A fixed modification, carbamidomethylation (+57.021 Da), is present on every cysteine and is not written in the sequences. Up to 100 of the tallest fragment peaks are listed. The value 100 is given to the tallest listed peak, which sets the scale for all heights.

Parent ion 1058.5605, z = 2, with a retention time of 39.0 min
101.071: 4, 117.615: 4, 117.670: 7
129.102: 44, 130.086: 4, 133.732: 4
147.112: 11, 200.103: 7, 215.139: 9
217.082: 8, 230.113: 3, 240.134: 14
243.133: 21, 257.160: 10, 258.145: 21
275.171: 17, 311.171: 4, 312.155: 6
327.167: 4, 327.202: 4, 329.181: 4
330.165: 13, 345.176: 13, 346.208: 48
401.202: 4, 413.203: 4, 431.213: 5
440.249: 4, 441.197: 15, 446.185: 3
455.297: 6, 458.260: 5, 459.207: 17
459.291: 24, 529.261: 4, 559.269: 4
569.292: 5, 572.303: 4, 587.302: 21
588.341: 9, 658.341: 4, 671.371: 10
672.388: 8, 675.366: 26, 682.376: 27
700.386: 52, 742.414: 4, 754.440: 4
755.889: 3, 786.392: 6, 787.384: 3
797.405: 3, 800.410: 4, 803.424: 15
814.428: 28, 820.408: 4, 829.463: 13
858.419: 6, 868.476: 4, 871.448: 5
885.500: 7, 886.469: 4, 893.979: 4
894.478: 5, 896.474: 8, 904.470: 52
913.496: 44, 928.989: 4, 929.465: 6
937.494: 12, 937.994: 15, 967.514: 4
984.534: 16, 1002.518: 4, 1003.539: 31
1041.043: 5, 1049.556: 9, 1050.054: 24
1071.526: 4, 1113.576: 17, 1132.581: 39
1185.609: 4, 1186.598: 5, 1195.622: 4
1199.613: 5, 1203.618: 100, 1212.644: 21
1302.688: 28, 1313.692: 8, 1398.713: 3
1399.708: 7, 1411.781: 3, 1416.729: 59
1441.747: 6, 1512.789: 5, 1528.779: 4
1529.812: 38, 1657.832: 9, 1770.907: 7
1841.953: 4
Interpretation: LESEKLNVAEVTQSEIAQK
Match probability: 0.99
Other candidates: n/a
Cleavages seen: 17 of 18
From protein: Alpha-parvin (PARVA, Q9NVD7)
Location: 136-154
Organism: Homo sapiens
Neutral mass: 2115.106 Da
Stretches of unproven order: L1-E2
Peak annotations: Q immonium (101.071) | y1-H2O (129.102) | y1-NH3 (130.086) | y1 (147.112) | int AQ (200.103) | a2 (215.139) | int ES (217.082) | int TQ (230.113) | b2 (243.133) | y2-H2O (257.160) | y2-NH3 (258.145) | y2 (275.171) | b3-H2O (312.155) | int SEK-H2O (327.167) | int LNV (327.202) | y3-NH3 (329.181) | b3 (330.165) | int SEK (345.176) | y3 (346.208) | int AEVT (401.202) | a4 (431.213) | b4-H2O (441.197) | int TQSE (446.185) | int KLNV (455.297) | int SEKL (458.260) | b4 (459.207) | y4 (459.291) | b5-H2O (569.292) | b5 (587.302) | y6-NH3 (658.341) | a6 (672.388) | y6 (675.366) | b6-H2O (682.376) | b6 (700.386) | b14-H2O^2+ (755.889) | y7-NH3 (786.392) | b7-NH3 (797.405) | y7 (803.424) | b7 (814.428) | b15-H2O^2+ (820.408) | y15^2+ (829.463) | a8 (885.500) | y8-H2O (886.469) | y16^2+ (893.979) | y16^2+ iso1 (894.478) | b8-NH3 (896.474) | y8 (904.470) | b8 (913.496) | y17-NH3^2+ (928.989) | y17^2+ (937.494) | y17^2+ iso1 (937.994) | b9-NH3 (967.514) | b9 (984.534) | y9 (1003.539) | parent-H2O^2+ (1049.556) | b10 (1113.576) | y10 (1132.581) | y11-H2O (1185.609) | y11-NH3 (1186.598) | b11-NH3 (1195.622) | y11 (1203.618) | b11 (1212.644) | y12 (1302.688) | b12 (1313.692) | y13-H2O (1398.713) | y13-NH3 (1399.708) | y13 (1416.729) | b13 (1441.747) | y14-NH3 (1512.789) | b14 (1528.779) | y14 (1529.812) | b15 (1657.832) | b16 (1770.907) | b17 (1841.953)

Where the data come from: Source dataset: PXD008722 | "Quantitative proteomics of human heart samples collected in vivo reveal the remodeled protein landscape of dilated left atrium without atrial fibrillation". This sample is of Homo sapiens origin. The peptides result from digestion with trypsin. MS/MS on Q Exactive, fragmentation by HCD.